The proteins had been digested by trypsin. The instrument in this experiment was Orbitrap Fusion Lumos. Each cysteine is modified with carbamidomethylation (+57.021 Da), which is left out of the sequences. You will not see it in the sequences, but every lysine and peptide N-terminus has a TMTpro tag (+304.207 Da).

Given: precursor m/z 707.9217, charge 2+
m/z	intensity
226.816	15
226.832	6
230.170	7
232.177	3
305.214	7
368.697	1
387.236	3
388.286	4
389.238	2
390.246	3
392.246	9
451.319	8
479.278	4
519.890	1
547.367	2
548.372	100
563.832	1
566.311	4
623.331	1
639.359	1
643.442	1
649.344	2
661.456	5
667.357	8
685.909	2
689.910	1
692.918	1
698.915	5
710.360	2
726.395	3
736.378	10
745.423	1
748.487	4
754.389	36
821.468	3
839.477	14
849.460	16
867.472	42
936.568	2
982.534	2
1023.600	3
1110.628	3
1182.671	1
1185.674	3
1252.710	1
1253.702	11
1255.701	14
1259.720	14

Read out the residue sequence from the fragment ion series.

Precursor: m/z 707.9217; charge: 2+; neutral mass: 1413.829 Da.

y series, reading in from the C-terminus, initial value water plus a proton (19.018):
y1 451.319: +432.301 = K(+304.21)
y2 548.372: +97.053 = P
y3 661.456: +113.084 = L/I
y4 748.487: +87.031 = S
y6 936.568: +188.081 = a gap that may be G + M, or S + T (this step gives no order)
y7 1023.600: +87.032 = S
Remainder from the last y ion to MH+: 391.24 = S with the terminal +304.21

b ladder as read from the N-terminus, with a proton (1.007) as the base:
b1 392.246: +391.239 = S with the terminal +304.21
b2 479.278: +87.032 = S
b3 566.311: +87.033 = S
b4 667.357: +101.046 = T
b5 754.389: +87.032 = S
b6 867.472: +113.083 = L/I
From: last b ion; to: whole peptide (MH+ - H2O); difference: 529.35 = a gap that may be K(+304.21) + P (this step gives no order)

SSSTSIPK matches; calculated mass 1413.832 Da. These steps cannot tell L from I.

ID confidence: very high, 99%
Annotation: 451.319 [y1], 548.372 [y2], 661.456 [y3], 748.487 [y4], 936.568 [y6], 1023.600 [y7], 392.246 [b1], 479.278 [b2], 566.311 [b3], 667.357 [b4], 754.389 [b5], 867.472 [b6], 643.442 [y3-H2O], 649.344 [b4-H2O], 736.378 [b5-H2O], 849.460 [b6-H2O], 639.359 [a4], 726.395 [a5], 839.477 [a6], 698.915 [precursor-H2O++], 305.214 [cleaved tag]